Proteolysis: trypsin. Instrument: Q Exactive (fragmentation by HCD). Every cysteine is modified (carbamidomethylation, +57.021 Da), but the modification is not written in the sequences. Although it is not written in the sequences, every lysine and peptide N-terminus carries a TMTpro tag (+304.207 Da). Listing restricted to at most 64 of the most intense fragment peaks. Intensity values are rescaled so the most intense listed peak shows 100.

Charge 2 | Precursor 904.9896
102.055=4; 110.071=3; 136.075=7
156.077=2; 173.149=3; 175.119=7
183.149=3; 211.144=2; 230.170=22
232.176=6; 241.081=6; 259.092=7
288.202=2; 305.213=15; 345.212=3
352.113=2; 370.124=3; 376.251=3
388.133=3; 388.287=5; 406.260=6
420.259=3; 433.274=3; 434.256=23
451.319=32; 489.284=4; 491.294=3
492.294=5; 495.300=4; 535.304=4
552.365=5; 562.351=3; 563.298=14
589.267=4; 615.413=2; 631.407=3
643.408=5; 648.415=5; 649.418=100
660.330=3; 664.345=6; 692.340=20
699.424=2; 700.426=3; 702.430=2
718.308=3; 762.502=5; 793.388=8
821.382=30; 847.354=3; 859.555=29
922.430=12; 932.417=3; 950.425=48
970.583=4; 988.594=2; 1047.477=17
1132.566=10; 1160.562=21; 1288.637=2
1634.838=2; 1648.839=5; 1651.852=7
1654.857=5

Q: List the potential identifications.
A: EEEEEPLPTK 99%

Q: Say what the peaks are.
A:
immonium E 102.055
internal PL-CO 183.149
internal PL 211.144
internal EE-H2O 241.081
internal EE 259.092
whole tag 305.213
internal EEE-H2O 370.124
internal EEE 388.133
a(1) 406.260
b(1) 434.256
y(1) 451.319
a(2) 535.304
y(2) 552.365
b(2) 563.298
y(3)-H2O 631.407
y(3) 649.418
a(3) 664.345
b(3) 692.340
y(4) 762.502
a(4) 793.388
b(4) 821.382
y(5) 859.555
a(5) 922.430
b(5)-H2O 932.417
b(5) 950.425
y(6)-H2O 970.583
y(6) 988.594
b(6) 1047.477
a(7) 1132.566
b(7) 1160.562

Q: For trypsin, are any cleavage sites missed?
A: None were missed.